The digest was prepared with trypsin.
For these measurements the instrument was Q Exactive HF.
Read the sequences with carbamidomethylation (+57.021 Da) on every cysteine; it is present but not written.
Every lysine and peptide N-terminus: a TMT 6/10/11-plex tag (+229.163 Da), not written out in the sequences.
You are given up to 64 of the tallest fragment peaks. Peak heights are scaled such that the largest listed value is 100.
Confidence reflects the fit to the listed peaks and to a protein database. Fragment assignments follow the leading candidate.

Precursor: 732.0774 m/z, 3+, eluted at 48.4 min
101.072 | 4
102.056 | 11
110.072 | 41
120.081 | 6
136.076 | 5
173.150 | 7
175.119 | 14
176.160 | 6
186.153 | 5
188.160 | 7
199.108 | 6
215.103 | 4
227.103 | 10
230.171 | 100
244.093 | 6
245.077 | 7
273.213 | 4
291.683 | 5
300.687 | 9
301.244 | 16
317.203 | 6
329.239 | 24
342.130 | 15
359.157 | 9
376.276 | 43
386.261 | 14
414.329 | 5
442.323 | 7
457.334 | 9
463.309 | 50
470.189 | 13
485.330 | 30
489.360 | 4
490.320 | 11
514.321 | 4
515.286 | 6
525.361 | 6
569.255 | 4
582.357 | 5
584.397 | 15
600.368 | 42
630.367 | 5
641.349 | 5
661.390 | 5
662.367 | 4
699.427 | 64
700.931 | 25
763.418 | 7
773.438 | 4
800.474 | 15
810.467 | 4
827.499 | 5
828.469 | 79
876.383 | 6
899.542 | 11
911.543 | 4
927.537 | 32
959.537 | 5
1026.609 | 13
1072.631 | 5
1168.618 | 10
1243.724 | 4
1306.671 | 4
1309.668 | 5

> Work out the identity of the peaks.
mz,ion
376.276,y1
463.309,y2
600.368,y3
300.687,y3^2
827.499,y5
1168.618,y8
329.239,b1
386.261,b2
485.330,b3
584.397,b4
699.427,b5
828.469,b6
927.537,b7
1026.609,b8
582.357,y3-H2O
291.683,y3-H2O^2
301.244,a1
457.334,a3
800.474,a6
899.542,a7
199.108,PE-CO internal
215.103,VD internal
227.103,PE internal
244.093,DQ internal
245.077,DE internal
342.130,PED internal
470.189,PEDQ internal
569.255,PEDQV internal
101.072,Imm-Q
102.056,Imm-E
110.072,Imm-H
230.171,whole tag

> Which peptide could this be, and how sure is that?
VGVVDEVVPEDQVHSK
P(correct): 99%
Lower-ranked matches: none in contention

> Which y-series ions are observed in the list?
y1, y2, y3, y5 and y8.

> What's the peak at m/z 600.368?
The ion at m/z 600.368 is y3, corresponding to the last 3 residues (HSK), charge 1+.

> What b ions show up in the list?
b1, b2, b3, b4, b5, b6, b7 and b8.

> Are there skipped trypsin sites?
None present.